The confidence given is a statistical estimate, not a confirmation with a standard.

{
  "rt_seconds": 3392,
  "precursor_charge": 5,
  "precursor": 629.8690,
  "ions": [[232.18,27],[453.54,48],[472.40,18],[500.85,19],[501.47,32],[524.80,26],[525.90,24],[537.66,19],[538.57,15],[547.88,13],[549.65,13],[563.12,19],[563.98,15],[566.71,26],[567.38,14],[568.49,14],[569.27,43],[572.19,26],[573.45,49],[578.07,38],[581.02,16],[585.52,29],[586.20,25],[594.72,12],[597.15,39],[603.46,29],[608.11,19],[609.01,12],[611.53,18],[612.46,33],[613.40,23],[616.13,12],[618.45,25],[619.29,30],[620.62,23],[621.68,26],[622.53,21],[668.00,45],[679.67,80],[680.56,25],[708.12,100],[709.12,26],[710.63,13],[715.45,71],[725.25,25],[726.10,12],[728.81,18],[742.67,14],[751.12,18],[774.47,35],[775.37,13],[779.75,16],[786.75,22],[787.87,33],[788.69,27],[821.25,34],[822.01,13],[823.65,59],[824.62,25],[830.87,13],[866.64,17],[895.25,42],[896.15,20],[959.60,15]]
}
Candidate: C(cam)EHSQALHC(pam)HPEAC(cam)GPDATC(cam)VNRPDGR (confidence 0.35)
Observed mass: 3144.309 Da
Labelled peaks:
- 232.18: y2
- 573.45: y10++
- 708.12: y13++
- 787.87: y14++
- 823.65: y15++
- 569.27: b9++
- 866.64: b14++
- 578.07: b14+++
- 895.25: b15++
- 597.15: b15+++
- 668.00: b17+++

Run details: Species sampled: Homo sapiens. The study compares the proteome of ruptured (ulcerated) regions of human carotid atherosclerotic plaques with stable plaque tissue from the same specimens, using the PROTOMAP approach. Recorded for this sample: material: carotid atherosclerotic plaque tissue; clinical group: carotid atherosclerosis; method: SDS-PAGE in-gel tryptic digest, label-free LC-MS/MS; fraction: gel band 2. Digestion was done with trypsin. MS/MS fragmentation: CID. Fragment tolerance: 0.5 m/z.